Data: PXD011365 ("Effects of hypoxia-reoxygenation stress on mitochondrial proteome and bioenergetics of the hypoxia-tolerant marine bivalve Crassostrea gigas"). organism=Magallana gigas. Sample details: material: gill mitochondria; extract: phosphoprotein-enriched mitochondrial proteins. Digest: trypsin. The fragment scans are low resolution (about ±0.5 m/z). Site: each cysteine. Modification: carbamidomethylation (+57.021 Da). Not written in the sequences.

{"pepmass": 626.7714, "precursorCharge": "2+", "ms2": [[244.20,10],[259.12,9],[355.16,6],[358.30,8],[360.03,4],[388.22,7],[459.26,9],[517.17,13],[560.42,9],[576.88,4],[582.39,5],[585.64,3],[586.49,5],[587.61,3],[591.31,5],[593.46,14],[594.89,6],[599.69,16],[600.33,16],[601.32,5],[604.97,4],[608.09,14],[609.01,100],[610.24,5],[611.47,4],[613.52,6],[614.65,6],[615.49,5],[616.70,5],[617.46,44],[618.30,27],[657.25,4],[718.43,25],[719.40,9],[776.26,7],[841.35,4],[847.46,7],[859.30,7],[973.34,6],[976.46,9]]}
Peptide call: EM(+15.99)EETGTTNPK (very high, 99%)
Modified residues: oxidation on M2
Elemental formula: C49H81N13O23S
Calculated mass: 1251.5289 Da
Error: -0.5 ppm
Share of listed intensity explained: 41%
Backbone bonds with an ion: 8 of 10
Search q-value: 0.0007
Order not fixed by the main ion series: E1-M2, P10-K11
Identified fragments: y2 = 244.20, b2-H2O = 259.12, y3 = 358.30, b3-H2O = 388.22, y4 = 459.26, b4-H2O = 517.17, y5 = 560.42, y6-NH3 = 600.33, y6-NH3 M+1 = 601.32, y6 = 617.46, y7 = 718.43, y7 M+1 = 719.40, b7-H2O = 776.26, y8 = 847.46, y9 = 976.46